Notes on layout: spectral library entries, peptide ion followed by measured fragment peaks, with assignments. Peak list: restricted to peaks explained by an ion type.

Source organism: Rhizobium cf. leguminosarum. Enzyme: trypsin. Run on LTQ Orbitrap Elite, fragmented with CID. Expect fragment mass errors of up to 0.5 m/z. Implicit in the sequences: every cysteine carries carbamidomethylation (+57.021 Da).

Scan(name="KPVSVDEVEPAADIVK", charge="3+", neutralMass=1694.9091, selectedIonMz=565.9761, mz=[357.07,421.62,427.56,474.07,483.10,492.09,540.69,616.36,626.13,713.28,714.28,755.27,756.11,836.37,842.34,843.36,854.31,983.37,984.28], rel_int=[70,4,8,7,13,80,6,5,3,100,26,13,3,3,11,6,16,24,8], ion=["y(7)^2+","y(8)^2+","b(8)^2+","y(4)","b(9)-H2O^2+","b(9)^2+","b(10)^2+","y(6)","b(6)","y(7)","y(7) M+1","b(7)","b(7) M+1","b(8)-H2O","y(8)","y(8) M+1","b(8)","b(9)","b(9) M+1"])
Match confidence: 99%

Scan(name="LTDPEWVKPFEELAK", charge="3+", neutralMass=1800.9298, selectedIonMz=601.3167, mz=[186.97,214.91,311.99,329.95,623.77,736.84,794.36,833.38,834.36,841.43,845.40], rel_int=[5,5,5,4,3,54,100,3,2,2,39], ion=["a(2)","b(2)","b(3)-H2O","b(3)","y(10)^2+","y(12)^2+","y(13)^2+","y(7)","y(7) M+1","b(7)","y(14)^2+"])
Match confidence: 99%

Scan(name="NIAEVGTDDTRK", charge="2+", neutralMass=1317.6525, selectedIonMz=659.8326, mz=[199.91,298.98,400.09,404.03,410.94,428.02,446.04,519.11,527.10,546.22,584.16,602.76,651.15,735.27,774.21,792.27,793.27,891.31,892.29,1020.38,1021.45,1091.41,1092.39], rel_int=[15,13,12,24,8,30,10,20,17,79,17,9,66,15,9,100,32,42,26,29,13,59,29], ion=["a(2)","b(3)","a(4)","y(3)","b(4)-NH3","b(4)","y(8)^2+","y(4)","b(5)","y(10)^2+","b(6)","y(11)^2+","p-H2O^2+","y(6)","y(7)-H2O","y(7)","y(7) M+1","y(8)","y(8) M+1","y(9)","y(9) M+1","y(10)","y(10) M+1"])
Match confidence: 99%

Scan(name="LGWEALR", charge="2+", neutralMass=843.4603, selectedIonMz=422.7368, mz=[142.94,158.86,170.87,174.92,288.01,329.01,337.58,357.03,358.07,359.09,360.12,366.09,413.61,458.18,486.15,487.22,488.19,489.19,557.18,558.16,670.34,671.38,674.26,675.22,731.29,732.28], rel_int=[3,15,10,6,13,14,100,18,4,27,4,3,8,3,11,3,52,12,8,1,4,2,51,17,34,16], ion=["a(2)","immonium W","b(2)","y(1)","y(2)","a(3)","y(5)^2+","b(3)","b(3) M+1","y(3)","y(3) M+1","y(6)^2+","p-H2O^2+","a(4)","b(4)","b(4) M+1","y(4)","y(4) M+1","b(5)","b(5) M+1","b(6)","b(6) M+1","y(5)","y(5) M+1","y(6)","y(6) M+1"])
Match confidence: 99%

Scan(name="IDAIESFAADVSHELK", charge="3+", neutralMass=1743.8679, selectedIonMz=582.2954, mz=[228.86,367.10,413.16,526.30,566.85,602.20,611.29,666.81,723.32,758.86,816.45], rel_int=[13,10,2,2,4,14,2,44,26,100,52], ion=["b(2)","y(10)-H2O^3+","b(4)","y(4)","b(11)^2+","y(11)^2+","b(6)-H2O","y(12)^2+","y(13)^2+","y(14)^2+","y(15)^2+"])
Match confidence: 99%

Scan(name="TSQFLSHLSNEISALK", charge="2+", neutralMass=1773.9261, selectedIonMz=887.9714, mz=[418.11,464.02,531.18,646.17,758.39,774.35,783.20,793.85,801.37,861.34,862.35,878.78,914.36,974.39,975.44,1001.38,1111.51,1112.45,1198.54,1199.48,1311.63,1312.58,1339.53,1357.48,1358.54,1628.73,1629.74], rel_int=[28,26,20,15,18,16,21,30,23,87,29,63,33,48,21,19,75,17,100,55,32,25,15,30,21,19,14], ion=["y(4)","b(4)","y(5)","b(6)-H2O","b(14)^2+","y(7)","b(7)-H2O","y(14)^2+","b(7)","y(8)","y(8) M+1","p-H2O^2+","b(8)","y(9)","y(9) M+1","b(9)","y(10)","y(10) M+1","y(11)","y(11) M+1","y(12)","y(12) M+1","b(12)-H2O","b(12)","b(12) M+1","b(15)","b(15) M+1"])
Match confidence: 99%